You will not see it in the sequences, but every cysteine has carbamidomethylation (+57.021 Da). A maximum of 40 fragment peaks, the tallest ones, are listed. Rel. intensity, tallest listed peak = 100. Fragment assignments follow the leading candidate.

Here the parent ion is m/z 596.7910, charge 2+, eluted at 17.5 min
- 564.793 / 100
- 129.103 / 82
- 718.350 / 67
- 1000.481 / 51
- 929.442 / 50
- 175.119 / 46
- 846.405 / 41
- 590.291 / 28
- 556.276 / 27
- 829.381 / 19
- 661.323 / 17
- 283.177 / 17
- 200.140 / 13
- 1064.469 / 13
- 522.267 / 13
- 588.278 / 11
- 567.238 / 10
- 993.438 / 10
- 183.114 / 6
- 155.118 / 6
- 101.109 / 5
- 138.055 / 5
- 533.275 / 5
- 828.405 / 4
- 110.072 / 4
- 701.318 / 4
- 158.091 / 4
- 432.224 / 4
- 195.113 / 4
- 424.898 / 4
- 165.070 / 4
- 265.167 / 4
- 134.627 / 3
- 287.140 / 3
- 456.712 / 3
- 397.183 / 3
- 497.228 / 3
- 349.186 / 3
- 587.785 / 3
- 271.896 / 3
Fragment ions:
175.119  y1
432.224  y3
533.275  y4
590.291  y5
661.323  y6
718.350  y7
846.405  y8
993.438  y9
497.228  y9(2+)
1064.469  y10
200.140  b2
158.091  y1-17
287.140  y2-17
701.318  y7-17
828.405  y8-18
829.381  y8-17
929.442  y9-64
1000.481  y10-64
183.114  b2-17
283.177  b3-64
101.109  a1
564.793  precursor-64(2+)
587.785  precursor-18(2+)
588.278  precursor-17(2+)
Ranked matches: {"KAM[+15.9949]QGAGTQER": "confident"}
PTMs: oxidation on M3
Mass error: +0.7 ppm
Cleavages seen: 9 of 10
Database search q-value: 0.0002
Source protein: Annexin A7 (ANXA7, P20073)
Residues: 268-278
Protein's organism: Homo sapiens
Neutral mass: 1191.567 Da

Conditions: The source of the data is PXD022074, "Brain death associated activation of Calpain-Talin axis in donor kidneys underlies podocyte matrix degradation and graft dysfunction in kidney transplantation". The sample is from Homo sapiens. Sample conditions: run type: fraction series; material: kidney cortex biopsy, pooled; fraction: gel slice 14. Protease: trypsin. Instrument: Q Exactive HF.